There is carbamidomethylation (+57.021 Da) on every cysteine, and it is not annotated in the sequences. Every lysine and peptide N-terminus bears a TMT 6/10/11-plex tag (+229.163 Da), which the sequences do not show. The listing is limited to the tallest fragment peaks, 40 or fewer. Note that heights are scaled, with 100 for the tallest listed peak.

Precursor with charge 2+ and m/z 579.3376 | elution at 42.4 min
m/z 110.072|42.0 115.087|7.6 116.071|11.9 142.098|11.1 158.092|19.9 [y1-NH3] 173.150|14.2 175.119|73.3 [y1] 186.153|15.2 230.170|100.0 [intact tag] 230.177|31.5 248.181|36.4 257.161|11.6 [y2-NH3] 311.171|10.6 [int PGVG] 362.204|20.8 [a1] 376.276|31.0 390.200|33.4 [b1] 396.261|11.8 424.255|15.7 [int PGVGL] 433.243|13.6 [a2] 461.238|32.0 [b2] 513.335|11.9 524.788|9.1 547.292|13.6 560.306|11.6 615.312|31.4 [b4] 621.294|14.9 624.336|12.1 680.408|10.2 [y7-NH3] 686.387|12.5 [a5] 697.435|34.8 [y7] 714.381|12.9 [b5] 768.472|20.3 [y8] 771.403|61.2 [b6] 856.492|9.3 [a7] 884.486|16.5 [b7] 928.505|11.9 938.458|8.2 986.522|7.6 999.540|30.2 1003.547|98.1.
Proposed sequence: CAPGVGLVR (99%)
Modified residues: only the fixed ones
Chemical formula: C47[13C]4H89N14[15N]O13S
Theoretical neutral mass: 1156.6590 Da
Precursor error: +1.5 ppm
Matched intensity: 55%
Backbone bonds with an ion: 7 of 8
Observed mass: 1156.661 Da
Order taken from the database: P3-G4

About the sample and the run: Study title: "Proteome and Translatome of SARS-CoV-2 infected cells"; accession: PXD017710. Sample from Homo sapiens. Experimental condition: run type: fraction series; material: cells; fraction: 5. The protease used was trypsin. How were the spectra acquired? On Q Exactive HF, using HCD.